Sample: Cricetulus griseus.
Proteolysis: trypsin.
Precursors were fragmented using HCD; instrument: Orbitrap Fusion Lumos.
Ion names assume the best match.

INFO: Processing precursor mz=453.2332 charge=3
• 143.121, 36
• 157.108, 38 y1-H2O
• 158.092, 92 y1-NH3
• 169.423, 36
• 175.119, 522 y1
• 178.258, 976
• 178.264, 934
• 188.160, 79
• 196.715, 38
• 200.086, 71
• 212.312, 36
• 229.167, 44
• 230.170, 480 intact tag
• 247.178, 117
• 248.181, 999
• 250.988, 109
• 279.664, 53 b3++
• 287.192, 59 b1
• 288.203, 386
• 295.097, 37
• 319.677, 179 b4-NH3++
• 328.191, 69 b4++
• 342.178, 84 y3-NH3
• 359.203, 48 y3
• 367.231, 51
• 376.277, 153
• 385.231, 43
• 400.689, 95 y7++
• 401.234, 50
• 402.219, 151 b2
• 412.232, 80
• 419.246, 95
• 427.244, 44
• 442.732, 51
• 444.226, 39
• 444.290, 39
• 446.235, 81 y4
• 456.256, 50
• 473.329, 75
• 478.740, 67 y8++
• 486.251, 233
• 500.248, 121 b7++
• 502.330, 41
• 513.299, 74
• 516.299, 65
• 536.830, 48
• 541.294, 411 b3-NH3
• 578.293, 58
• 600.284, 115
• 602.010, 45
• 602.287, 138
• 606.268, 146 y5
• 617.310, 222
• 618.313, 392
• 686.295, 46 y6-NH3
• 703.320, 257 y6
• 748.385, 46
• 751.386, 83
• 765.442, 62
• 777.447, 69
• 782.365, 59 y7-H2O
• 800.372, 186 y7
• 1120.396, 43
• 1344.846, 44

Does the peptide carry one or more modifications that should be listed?
Yes, the peptide is modified: a TMT 6/10/11-plex tag on the N-terminus and carbamidomethylation on C6.

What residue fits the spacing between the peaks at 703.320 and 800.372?
Measured gap 97.052 versus residue mass 97.053: a match to proline (P).

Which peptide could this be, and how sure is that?
#1 [TMT6plex]-GDRPPC[Carbamidomethyl]SPSR [99%]